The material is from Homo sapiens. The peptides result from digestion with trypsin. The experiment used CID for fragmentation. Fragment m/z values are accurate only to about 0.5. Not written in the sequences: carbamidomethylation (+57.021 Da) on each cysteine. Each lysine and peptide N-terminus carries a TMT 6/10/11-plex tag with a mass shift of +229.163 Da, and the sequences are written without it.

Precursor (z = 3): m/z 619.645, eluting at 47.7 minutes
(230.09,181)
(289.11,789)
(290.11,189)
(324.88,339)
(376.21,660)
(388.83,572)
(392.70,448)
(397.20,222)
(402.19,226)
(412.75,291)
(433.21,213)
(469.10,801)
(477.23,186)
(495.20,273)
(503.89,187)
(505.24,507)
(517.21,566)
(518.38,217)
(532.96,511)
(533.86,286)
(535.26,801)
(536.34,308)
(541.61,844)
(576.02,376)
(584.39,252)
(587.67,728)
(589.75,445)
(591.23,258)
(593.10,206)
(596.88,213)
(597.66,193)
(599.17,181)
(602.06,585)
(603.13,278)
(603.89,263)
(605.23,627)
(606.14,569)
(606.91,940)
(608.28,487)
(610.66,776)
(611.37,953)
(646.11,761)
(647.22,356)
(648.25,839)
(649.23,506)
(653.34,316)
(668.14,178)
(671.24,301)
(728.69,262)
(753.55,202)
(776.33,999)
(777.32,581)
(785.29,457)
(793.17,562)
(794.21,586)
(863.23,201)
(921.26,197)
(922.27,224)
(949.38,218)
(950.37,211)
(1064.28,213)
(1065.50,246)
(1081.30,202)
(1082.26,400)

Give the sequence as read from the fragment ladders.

The uncharged mass of the precursor at m/z 619.645 (3+) is 1855.913 Da.

Series: y; read from: C-terminus; start: water plus a proton (19.018):
y2 289.11: +270.09 = a mass that would fit N + R
y3 402.19: +113.08 = L/I
y4 517.21: +115.02 = D
y5 646.11: +128.90 = E
y6 793.17: +147.06 = F
y7 921.26: +128.09 = Q
y8 1081.30: +160.04 = C(+57.02)
Gap from the last y ion to MH+: 775.62 = residues left unassigned

b series, N-terminal residue first, counted from a proton (1.007):
b? 535.26: +534.25 = residues left unassigned
b? 648.25: +112.99 = L/I
b? 776.33: +128.08 = Q

The steps fix (534.25 Da)LQCQFEDL(270.09 Da), where a mass stands for residues that they leave open. I and L are not distinguished.

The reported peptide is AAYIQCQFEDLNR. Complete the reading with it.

- [TMT6plex]-AAY: calculated 534.300, observed 534.25
- NR: calculated 270.144, observed 270.09
Peptide mass: 1855.909 Da (calculated).

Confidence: 0.99
What each peak is: 289.11 -> y2, 402.19 -> y3, 517.21 -> y4, 646.11 -> y5, 793.17 -> y6, 397.20 -> y6 2+, 921.26 -> y7, 1081.30 -> y8, 541.61 -> y8 2+, 605.23 -> y9 2+, 535.26 -> b3, 648.25 -> b4, 776.33 -> b5, 469.10 -> b6 2+, 532.96 -> b7 2+, 671.24 -> b9 2+, 728.69 -> b10 2+, 785.29 -> b11 2+, 1064.28 -> b7 or y8-NH3, 518.38 -> y4 13C, 536.34 -> b3 13C, 647.22 -> y5 13C, 777.32 -> b5 13C